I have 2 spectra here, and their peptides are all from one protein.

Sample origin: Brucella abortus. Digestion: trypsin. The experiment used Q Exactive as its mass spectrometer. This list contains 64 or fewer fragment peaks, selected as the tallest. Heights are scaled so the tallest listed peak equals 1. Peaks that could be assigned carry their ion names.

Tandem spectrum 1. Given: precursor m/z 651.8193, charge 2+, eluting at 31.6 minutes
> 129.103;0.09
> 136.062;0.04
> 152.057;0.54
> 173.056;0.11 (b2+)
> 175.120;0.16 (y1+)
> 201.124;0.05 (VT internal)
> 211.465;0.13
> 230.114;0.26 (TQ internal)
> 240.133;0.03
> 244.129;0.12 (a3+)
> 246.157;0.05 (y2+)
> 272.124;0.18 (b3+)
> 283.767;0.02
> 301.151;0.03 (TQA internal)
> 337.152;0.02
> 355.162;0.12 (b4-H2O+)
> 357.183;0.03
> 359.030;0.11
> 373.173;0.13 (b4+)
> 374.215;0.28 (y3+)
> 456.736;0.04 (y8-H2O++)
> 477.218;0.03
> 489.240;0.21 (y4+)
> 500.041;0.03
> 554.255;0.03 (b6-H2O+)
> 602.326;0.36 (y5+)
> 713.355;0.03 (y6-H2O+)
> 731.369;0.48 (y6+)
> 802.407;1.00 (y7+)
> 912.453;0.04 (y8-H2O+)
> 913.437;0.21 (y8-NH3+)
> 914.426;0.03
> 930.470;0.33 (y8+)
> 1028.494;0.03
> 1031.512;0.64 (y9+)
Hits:
- DGVTQAELDQAR 99%

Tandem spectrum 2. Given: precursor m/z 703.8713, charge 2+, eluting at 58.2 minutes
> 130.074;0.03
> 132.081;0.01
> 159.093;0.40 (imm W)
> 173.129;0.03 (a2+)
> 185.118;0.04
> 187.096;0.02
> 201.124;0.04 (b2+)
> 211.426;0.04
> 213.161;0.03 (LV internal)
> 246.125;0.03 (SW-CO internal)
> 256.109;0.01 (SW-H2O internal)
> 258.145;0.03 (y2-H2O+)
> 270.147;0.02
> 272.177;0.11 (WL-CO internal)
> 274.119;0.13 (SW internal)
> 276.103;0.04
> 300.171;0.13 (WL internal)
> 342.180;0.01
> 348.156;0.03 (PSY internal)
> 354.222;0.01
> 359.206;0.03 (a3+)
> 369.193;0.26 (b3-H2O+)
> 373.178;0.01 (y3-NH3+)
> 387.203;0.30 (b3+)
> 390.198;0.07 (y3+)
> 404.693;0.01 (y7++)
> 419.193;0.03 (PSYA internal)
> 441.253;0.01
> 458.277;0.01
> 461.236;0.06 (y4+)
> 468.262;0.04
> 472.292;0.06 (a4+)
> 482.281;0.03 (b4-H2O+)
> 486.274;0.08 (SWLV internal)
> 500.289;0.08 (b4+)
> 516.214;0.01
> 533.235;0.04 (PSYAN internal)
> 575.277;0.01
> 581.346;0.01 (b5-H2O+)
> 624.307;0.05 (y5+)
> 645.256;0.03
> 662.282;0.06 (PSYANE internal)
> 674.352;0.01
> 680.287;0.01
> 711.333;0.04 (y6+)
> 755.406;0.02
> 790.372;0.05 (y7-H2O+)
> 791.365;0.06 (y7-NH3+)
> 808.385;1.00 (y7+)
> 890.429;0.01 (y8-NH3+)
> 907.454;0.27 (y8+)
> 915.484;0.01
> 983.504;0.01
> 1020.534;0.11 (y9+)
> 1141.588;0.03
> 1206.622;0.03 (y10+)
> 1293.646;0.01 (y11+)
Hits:
- ISWLVPSYANEK 99%

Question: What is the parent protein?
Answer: Hypothetical protease (BruAb2_0203, Q579N7).

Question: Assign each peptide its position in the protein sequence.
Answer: ISWLVPSYANEK (278-289), DGVTQAELDQAR (374-385).

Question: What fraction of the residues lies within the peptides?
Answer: Out of 483 residues, 24; that is 5%.